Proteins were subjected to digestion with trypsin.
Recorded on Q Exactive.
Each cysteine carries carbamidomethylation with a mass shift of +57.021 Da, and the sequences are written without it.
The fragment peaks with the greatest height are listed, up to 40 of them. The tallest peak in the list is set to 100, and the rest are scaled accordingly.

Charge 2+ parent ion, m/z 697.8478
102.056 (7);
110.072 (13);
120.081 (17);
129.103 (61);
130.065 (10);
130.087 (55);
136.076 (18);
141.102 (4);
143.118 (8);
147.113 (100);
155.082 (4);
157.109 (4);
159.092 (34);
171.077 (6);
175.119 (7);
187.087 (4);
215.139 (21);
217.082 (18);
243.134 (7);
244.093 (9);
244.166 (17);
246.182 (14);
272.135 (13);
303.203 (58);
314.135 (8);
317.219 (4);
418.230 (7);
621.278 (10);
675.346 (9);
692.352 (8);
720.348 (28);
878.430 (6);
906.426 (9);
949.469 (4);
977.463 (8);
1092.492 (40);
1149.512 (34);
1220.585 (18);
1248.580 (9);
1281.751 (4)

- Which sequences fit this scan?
  RDWYVWADGVK [very strong]

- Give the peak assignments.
  147.11 = y1, 129.10 = y1-H2O, 303.20 = y3, 130.09 = y1-NH3, 1092.49 = b8, 159.09 = Imm-W, 1149.51 = b9, 720.35 = b5, 1220.59 = y10-H2O, 136.08 = Imm-Y, 246.18 = y2, 272.14 = b2, 621.28 = b4, 244.09 = internal ADG, 906.43 = b6, 1248.58 = b10, 675.35 = y6, 977.46 = b7, 692.35 = a5, 418.23 = y4, 878.43 = a6, 949.47 = a7